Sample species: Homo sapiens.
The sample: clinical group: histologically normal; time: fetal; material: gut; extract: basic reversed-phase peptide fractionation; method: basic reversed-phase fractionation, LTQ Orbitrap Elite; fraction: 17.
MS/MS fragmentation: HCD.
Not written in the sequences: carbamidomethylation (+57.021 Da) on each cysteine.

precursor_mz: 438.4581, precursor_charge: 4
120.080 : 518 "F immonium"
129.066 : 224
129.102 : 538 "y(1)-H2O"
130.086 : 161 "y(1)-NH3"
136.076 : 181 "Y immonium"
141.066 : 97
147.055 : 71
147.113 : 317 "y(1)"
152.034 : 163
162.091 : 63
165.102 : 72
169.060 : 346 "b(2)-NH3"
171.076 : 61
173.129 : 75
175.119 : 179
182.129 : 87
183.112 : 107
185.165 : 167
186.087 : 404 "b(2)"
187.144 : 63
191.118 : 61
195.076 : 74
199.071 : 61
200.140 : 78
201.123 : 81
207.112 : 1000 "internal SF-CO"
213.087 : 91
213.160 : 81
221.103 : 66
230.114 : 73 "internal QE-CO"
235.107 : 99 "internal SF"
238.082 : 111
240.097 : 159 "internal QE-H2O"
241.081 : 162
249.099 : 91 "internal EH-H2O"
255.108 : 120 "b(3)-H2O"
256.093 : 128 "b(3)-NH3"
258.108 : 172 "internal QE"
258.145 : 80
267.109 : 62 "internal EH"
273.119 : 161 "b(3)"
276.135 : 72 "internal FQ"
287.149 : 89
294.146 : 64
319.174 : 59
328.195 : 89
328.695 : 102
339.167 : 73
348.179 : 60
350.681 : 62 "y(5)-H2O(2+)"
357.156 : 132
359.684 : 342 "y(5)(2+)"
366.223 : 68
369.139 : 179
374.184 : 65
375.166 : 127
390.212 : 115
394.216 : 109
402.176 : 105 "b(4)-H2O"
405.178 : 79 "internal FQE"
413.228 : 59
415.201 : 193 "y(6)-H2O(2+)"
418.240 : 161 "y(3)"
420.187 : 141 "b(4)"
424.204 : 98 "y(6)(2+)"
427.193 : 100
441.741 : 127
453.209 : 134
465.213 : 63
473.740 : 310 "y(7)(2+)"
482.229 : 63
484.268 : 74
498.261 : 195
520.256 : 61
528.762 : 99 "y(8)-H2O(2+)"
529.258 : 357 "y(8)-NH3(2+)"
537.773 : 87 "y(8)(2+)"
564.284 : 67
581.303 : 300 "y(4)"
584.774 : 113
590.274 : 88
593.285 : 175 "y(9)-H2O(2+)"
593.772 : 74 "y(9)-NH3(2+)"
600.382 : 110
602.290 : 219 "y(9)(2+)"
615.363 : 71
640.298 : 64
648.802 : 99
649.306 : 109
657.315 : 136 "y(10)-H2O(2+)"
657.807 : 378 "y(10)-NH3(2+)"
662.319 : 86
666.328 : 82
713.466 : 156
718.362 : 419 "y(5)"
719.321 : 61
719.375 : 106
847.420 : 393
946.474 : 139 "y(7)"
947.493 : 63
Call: GQSFQEQVEHYRDK (confidence 0.99)
PTMs: none | Protein: U2 snRNP-associated SURP motif-containing protein (U2SURP, O15042) | Position in protein: 868-881 | Observed mass: 1749.803 Da | Stretches of unproven order: G1-Q2, R12-D13